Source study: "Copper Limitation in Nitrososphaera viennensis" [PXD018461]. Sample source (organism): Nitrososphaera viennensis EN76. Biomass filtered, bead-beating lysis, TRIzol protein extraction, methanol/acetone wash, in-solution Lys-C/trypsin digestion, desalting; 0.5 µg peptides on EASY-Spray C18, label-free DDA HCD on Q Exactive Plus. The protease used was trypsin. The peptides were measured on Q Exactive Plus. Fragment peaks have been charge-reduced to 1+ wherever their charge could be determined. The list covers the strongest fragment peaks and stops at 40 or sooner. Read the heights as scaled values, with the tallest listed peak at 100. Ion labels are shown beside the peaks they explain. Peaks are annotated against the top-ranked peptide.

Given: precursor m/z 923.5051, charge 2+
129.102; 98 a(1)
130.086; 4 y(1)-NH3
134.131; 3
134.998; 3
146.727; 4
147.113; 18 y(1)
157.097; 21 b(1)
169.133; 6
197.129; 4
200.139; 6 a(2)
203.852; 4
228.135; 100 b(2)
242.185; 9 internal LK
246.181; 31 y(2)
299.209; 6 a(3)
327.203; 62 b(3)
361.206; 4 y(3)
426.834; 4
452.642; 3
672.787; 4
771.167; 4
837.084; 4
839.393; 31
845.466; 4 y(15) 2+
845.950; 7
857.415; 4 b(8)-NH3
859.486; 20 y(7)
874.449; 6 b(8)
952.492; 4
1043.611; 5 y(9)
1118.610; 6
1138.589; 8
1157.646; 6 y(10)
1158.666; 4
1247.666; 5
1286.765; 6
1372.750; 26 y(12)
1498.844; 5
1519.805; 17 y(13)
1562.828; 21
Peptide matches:
1. (carb)-LAVFSQNAIEQLKDVK [90%]
Modified residues: carbamylation on the N-terminus
Chemical formula: C82H136N22O26
Calculated mass: 1844.9996 Da
Precursor error: -2.1 ppm
Share of listed intensity explained: 76%
Backbone bonds with an ion: 11 of 15
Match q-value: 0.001
Order not shown by the fragments: S5-Q6, E10-K13